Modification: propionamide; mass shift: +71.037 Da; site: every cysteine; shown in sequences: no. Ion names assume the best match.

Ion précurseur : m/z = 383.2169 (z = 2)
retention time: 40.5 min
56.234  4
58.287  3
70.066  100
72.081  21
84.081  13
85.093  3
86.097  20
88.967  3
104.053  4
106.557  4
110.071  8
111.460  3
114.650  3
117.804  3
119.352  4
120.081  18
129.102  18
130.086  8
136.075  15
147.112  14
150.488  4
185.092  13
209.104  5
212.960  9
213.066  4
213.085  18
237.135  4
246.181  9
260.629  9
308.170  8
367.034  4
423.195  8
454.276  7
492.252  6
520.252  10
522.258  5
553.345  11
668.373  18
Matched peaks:
70.066 → Imm-P
72.081 → Imm-V
84.081 → Imm-K-NH3
110.071 → Imm-H
129.102 → y(1)-H2O
130.086 → y(1)-NH3
147.112 → y(1)
185.092 → a(2)
209.104 → internal AH
213.085 → b(2)
237.135 → internal HV
246.181 → y(2)
260.629 → b(5)^2
308.170 → internal VAH
423.195 → internal DVAH
454.276 → y(4)
492.252 → a(5)
520.252 → b(5)
553.345 → y(5)
668.373 → y(6)
Peptide call: PDVAHVK (confidence 98%)
Calculated monoisotopic mass: 764.4181 Da
Cleavages seen: 5 of 6
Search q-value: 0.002
Protein match: Cytochrome c oxidase subunit 4 isoform 1, mitochondrial (COX4I1, P00423)
Protein's organism: Bos taurus
Stretches of unproven order: A4-H5

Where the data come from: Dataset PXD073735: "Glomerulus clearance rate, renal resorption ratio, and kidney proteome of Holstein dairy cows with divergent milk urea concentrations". The material is from Bos taurus. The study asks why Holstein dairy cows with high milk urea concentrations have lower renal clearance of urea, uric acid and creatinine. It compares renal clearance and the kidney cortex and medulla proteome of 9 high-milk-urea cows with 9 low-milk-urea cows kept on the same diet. Experimental condition: strain: German Holstein; material: kidney cortex and medulla; medium: total mixed ration, 15% crude protein. Digestion of the proteins employed trypsin. Which instrument? Q Exactive HF.